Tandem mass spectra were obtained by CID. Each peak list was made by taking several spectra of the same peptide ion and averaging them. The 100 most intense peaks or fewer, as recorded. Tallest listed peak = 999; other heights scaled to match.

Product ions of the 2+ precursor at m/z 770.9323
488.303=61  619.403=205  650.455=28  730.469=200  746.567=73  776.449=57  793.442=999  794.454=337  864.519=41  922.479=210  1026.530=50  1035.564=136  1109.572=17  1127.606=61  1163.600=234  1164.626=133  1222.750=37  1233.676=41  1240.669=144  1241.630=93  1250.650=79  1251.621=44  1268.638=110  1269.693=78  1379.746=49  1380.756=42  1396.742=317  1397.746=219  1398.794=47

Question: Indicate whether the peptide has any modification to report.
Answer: Modified: yes (an iTRAQ 4-plex tag on the N-terminus and an iTRAQ 4-plex tag on K10).

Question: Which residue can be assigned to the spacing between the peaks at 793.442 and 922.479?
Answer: They sit 129.037 apart, and that matches glutamate (E) (residue mass 129.043).

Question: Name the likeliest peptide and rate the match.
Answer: [+144.1021]-RLTYDEIQSK[+144.1021]
Confidence: almost certain, 99%

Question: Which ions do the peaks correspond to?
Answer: 488.303 y3-H2O; 619.403 y4; 793.442 b5; 794.454 b5 13C; 922.479 b6; 1026.530 y7; 1035.564 b7; 1109.572 y8-H2O; 1127.606 y8; 1163.600 b8; 1240.669 y9; 1250.650 b9

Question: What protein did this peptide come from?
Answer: Oxygen-evolving enhancer protein 1-1, chloroplastic (PSBO1, P23321), residues 91 to 100 (other genes whose proteins hold it: 1).

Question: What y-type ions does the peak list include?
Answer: y4, y7, y8 and y9.

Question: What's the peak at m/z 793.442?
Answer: The annotation at m/z 793.442 is b5, which stands for the first 5 residues (RLTYD), charge 1+.